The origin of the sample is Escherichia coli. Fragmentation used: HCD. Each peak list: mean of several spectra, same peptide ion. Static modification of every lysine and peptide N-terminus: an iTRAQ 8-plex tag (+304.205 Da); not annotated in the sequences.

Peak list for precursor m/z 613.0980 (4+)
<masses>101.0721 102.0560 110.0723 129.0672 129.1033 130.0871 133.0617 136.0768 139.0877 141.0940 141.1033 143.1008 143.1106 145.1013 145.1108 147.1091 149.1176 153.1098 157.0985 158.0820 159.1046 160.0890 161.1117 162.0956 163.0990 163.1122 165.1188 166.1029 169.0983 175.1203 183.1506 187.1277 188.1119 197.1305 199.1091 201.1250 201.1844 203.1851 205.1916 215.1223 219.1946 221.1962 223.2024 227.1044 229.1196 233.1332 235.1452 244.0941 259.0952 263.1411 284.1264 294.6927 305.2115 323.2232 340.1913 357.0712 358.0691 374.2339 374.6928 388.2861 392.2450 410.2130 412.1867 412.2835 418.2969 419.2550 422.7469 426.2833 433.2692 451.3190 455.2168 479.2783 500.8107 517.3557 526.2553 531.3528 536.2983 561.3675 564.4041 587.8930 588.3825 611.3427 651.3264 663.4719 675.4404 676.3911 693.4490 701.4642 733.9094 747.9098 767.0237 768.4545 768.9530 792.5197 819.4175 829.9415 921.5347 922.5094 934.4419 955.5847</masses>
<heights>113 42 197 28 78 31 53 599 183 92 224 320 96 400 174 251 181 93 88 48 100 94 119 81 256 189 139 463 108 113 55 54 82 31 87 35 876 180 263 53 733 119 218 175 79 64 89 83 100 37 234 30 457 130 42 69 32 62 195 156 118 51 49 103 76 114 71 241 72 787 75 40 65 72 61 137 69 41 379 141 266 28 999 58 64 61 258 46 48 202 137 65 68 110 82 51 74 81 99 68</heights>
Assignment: SSGDPADQKYVELK (very strong, 99%)
Modified residues: only the fixed ones | Theoretical neutral mass: 2448.3628 Da | Protein match: Protein ElaB (elaB, P0AEH5) | Location: 27-40 | Order taken from the database: P5-A6, Q8-K9
Ions assigned:
ion	m/z
y1	451.3190
y2	564.4041
y3	693.4490
y4	792.5197
y5	955.5847
b1	392.2450
b2	479.2783
b3	536.2983
b4	651.3264
b6	819.4175
b7	934.4419
b9++	747.9098
y3-H2O	675.4404
int DPA	284.1264
int PADQ	412.1867
int DQK	676.3911
Imm-Q	101.0721
Imm-E	102.0560
Imm-Y	136.0768
intact tag	305.2115